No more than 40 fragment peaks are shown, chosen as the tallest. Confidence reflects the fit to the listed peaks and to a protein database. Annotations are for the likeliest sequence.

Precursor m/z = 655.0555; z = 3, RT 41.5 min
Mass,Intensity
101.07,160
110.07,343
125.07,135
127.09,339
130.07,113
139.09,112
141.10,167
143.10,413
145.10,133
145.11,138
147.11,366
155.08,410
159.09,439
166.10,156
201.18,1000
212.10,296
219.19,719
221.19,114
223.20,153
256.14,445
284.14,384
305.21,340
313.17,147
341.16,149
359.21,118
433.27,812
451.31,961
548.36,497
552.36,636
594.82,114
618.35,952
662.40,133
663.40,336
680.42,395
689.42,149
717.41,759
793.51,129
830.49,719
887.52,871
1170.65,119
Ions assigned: 451.31 [y1 +K[iTRAQ8plex]], 552.36 [y2 +T], 680.42 [y3 +Q], 793.51 [y4 +I], 433.27 [b1 +[iTRAQ8plex]-Q], 618.35 [b3 +AN], 717.41 [b4 +V], 830.49 [b5 +I], 887.52 [b6 +G], 1170.65 [b8 +PW], 662.40 [y3-H2O], 663.40 [y3-NH3], 689.42 [a4], 127.09 [internal GP-CO], 155.08 [internal GP], 256.14 [internal PW-CO], 284.14 [internal PW], 341.16 [internal GPW], 101.07 [immonium Q], 159.09 [immonium W], 305.21 [tag ion]
Best match: [iTRAQ8plex]-QANVIGPWIQTK[iTRAQ8plex] (near certain, 99%)
Monoisotopic mass: 1962.1512 Da; Cleavages seen: 9 of 11; Observed mass: 1962.145 Da; Peptide ends: one end was not made by the enzyme

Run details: Peptides were produced with trypsin as the protease. Data were collected on Q Exactive.